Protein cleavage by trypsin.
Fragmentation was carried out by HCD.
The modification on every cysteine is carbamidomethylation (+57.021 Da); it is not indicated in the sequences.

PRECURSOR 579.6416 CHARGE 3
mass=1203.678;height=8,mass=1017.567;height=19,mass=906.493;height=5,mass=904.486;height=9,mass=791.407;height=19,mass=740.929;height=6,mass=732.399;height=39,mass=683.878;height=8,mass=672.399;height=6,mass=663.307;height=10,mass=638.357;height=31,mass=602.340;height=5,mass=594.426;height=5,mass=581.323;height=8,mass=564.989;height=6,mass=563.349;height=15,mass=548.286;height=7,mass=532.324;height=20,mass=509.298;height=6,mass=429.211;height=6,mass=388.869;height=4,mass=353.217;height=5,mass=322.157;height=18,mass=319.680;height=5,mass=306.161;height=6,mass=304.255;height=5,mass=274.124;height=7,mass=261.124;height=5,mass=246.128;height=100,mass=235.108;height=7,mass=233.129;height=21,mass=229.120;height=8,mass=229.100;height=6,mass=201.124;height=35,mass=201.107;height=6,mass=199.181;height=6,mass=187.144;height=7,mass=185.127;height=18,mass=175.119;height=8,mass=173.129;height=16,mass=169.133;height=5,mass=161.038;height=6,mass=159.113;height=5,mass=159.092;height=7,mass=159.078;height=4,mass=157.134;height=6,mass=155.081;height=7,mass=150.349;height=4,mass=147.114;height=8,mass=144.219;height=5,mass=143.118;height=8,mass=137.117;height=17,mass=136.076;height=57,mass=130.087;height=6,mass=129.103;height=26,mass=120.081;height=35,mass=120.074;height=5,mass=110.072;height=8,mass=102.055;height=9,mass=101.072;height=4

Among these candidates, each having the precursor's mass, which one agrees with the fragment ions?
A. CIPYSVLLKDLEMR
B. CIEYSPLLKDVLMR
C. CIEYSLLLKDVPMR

Chosen: A (CIPYSVLLKDLEMR).

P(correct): 99%
Fragment assignments:
imm. E: 102.055
imm. Y: 136.076
y1: 175.119
internal DL-CO: 201.124
internal DL: 229.120
internal PY-CO: 233.129
a2: 246.128
internal PY: 261.124
b2: 274.124
y2: 306.161
y8 2+: 509.298
y4: 548.286
y10 2+: 602.340
y5: 663.307
y11 2+: 683.878
y12 2+: 732.399
y6: 791.407
y7: 904.486
y8: 1017.567
y10: 1203.678